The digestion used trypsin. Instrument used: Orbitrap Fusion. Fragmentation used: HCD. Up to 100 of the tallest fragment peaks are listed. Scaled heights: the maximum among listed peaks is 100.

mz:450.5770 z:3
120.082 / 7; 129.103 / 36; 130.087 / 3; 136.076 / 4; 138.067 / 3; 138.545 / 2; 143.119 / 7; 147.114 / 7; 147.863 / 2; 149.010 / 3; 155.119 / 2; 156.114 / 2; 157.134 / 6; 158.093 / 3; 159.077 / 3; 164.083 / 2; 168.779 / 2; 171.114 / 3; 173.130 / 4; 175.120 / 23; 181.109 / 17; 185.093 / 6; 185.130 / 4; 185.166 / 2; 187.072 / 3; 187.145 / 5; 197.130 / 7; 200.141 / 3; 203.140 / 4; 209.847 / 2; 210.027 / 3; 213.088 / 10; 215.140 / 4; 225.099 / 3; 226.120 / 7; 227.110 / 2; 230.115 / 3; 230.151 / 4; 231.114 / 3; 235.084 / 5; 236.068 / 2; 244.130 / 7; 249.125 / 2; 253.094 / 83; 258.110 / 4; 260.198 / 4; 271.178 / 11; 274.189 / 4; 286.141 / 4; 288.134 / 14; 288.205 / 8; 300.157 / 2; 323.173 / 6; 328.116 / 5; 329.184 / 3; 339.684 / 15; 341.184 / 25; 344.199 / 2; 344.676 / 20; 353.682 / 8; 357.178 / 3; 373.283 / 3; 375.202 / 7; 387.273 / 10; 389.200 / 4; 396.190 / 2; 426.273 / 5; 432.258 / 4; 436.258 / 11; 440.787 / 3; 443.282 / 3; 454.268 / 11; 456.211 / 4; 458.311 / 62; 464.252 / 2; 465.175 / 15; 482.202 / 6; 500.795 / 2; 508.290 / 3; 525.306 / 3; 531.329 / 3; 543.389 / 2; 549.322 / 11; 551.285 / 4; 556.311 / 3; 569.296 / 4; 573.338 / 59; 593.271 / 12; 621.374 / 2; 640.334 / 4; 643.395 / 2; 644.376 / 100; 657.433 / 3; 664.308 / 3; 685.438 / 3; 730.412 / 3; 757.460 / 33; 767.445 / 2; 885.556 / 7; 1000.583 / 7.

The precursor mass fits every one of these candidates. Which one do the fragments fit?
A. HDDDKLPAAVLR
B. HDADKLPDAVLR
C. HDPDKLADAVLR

The answer is C.

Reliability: confident, 99%
Explained peaks: 143.119 (internal AV-CO); 157.134 (internal LA-CO); 158.093 (y1-NH3); 159.077 (internal AD-CO); 171.114 (internal AV); 175.120 (y1); 185.093 (internal DP-CO); 185.130 (internal LA); 187.072 (internal AD); 213.088 (internal DP); 225.099 (a2); 235.084 (b2-H2O); 244.130 (internal DK); 253.094 (b2); 258.110 (internal ADA); 271.178 (y2-NH3); 286.141 (internal DAV); 288.134 (b5-H2O(2+)); 288.205 (y2); 300.157 (internal LAD); 328.116 (internal DPD); 341.184 (internal PDK); 344.676 (b6-H2O(2+)); 353.682 (b6(2+)); 357.178 (internal ADAV); 387.273 (y3); 389.200 (b7(2+)); 443.282 (y8(2+)); 454.268 (internal PDKL); 456.211 (internal DPDK); 458.311 (y4); 465.175 (b4); 500.795 (y9(2+)); 525.306 (internal PDKLA); 549.322 (y10(2+)); 556.311 (y5-NH3); 573.338 (y5); 593.271 (b5); 640.334 (internal PDKLAD); 644.376 (y6); 757.460 (y7); 885.556 (y8); 1000.583 (y9)